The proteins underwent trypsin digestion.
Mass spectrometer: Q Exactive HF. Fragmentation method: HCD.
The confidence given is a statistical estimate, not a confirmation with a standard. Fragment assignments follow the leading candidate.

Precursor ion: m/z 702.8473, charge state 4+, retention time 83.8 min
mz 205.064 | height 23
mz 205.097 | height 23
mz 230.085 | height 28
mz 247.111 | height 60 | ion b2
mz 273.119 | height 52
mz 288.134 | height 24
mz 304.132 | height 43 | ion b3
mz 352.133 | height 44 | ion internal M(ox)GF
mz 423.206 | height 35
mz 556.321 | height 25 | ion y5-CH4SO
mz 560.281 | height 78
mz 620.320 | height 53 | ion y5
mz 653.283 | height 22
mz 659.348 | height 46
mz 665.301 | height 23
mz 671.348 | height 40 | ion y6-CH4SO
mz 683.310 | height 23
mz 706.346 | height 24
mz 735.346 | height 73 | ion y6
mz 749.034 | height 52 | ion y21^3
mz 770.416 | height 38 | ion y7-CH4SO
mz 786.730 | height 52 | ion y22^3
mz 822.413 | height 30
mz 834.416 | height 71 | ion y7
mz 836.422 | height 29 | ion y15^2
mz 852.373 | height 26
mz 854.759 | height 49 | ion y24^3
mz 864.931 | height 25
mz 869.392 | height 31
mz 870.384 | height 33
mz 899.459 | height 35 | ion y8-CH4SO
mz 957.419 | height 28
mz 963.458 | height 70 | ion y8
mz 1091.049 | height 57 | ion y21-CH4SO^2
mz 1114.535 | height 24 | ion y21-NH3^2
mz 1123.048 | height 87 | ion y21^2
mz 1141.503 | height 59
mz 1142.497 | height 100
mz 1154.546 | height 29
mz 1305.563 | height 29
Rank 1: VM(ox)GFIGGTSDRPAPISDKEVDAIM(ox)NR
Reliability: fairly confident
Modifications: oxidation on M2 and oxidation on M24; Chemical formula: C118H194N34O41S2; Monoisotopic mass: 2807.3582 Da; Precursor mass error: +0.7 ppm; Matched intensity: 53%; Neutral mass: 2807.360 Da; Order not shown by the fragments: V1-M2, G6-R11, P12-K18, A22-R26